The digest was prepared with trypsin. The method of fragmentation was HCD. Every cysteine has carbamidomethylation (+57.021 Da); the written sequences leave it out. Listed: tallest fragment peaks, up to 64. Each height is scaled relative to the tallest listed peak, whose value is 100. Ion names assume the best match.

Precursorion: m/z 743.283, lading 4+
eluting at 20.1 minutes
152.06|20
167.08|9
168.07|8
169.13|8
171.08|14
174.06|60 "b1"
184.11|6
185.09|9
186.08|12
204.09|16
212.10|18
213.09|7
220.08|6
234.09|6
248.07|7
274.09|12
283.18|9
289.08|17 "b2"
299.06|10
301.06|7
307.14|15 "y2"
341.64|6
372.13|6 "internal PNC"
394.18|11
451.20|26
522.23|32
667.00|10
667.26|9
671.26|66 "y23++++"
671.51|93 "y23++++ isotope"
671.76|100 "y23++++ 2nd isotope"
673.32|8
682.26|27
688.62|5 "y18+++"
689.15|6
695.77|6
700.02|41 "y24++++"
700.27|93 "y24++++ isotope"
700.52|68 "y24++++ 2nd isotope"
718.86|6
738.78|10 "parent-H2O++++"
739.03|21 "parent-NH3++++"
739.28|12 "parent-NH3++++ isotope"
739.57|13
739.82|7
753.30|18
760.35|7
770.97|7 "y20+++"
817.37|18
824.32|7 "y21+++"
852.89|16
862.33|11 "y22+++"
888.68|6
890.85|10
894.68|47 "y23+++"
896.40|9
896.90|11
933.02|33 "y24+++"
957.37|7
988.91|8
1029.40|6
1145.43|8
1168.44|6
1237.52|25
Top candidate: [Acetyl]-MDPNCSCAAGVSCTCASSCKCKECK (prob. 0.90)
Calculated mass: 2969.1033 Da | Share of listed intensity explained: 59% | Observed mass: 2969.103 Da | Order taken from the database: S6-C7, A8-E23, C24-K25